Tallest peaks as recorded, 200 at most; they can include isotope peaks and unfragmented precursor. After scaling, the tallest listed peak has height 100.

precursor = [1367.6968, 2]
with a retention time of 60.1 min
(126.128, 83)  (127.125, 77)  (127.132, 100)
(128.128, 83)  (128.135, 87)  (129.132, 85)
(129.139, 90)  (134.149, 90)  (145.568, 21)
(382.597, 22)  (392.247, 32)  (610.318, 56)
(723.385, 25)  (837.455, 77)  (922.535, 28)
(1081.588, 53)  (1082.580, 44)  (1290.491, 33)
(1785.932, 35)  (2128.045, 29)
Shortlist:
1) [TMTpro]-SMSINLPMSC[Carbamidomethyl]LDSIALGFNFGR, probability 60%
Neutral mass: 2733.379 Da
Peak labels:
127.132	reporter
134.149	reporter
129.139	reporter
128.135	reporter
129.132	reporter
126.128	reporter
128.128	reporter
127.125	reporter
837.455	b5+
610.318	b3+
1081.588	y10+
392.247	b1+

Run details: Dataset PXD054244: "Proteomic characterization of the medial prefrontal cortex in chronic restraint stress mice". organism=Mus musculus. Conditions of this sample: material: medial prefrontal cortex. Digested with trypsin. Recorded on Orbitrap Fusion Lumos.